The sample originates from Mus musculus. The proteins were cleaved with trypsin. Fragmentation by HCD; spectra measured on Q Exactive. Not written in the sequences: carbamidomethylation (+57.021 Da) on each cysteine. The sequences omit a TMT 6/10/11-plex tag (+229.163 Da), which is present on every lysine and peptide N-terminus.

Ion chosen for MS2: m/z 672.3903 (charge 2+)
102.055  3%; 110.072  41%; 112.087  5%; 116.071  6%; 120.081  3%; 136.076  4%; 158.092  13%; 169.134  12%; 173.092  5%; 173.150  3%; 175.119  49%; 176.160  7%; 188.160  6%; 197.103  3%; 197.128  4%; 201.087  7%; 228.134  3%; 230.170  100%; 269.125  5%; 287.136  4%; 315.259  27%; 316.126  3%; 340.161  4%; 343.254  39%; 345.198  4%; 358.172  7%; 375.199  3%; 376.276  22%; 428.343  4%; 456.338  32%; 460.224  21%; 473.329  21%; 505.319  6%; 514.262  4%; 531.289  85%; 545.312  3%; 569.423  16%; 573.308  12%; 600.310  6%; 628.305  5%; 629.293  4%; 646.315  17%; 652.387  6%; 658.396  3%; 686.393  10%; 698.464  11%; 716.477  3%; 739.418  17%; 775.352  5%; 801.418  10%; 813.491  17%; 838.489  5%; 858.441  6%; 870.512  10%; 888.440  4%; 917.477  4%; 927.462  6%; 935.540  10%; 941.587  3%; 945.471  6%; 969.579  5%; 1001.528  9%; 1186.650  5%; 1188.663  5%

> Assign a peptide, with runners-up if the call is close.
ILIEN[Deamidated]GVAER
Conf.: 99%

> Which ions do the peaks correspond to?
102.055 is Imm-E; 112.087 is Imm-R-NH3; 158.092 is y1-NH3; 173.092 is int AE-CO; 175.119 is y1; 201.087 is int AE; 228.134 is int GVA; 230.170 is intact tag; 287.136 is y2-NH3; 315.259 is a1; 343.254 is b1; 358.172 is y3-NH3; 375.199 is y3; 428.343 is a2; 456.338 is b2; 514.262 is y5-NH3; 531.289 is y5; 569.423 is b3; 628.305 is y6-H2O; 629.293 is y6-NH3; 646.315 is y6; 698.464 is b4; 775.352 is y7; 813.491 is b5; 870.512 is b6; 888.440 is y8; 941.587 is a7; 969.579 is b7; 1001.528 is y9

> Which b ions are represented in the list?
b1, b2, b3, b4, b5, b6 and b7.

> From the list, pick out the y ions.
y1, y3, y5, y6, y7, y8 and y9.

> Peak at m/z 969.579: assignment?
Ion: b7. m/z: 969.579. Corresponds to the first 7 residues (ILIENGV), charge 1+.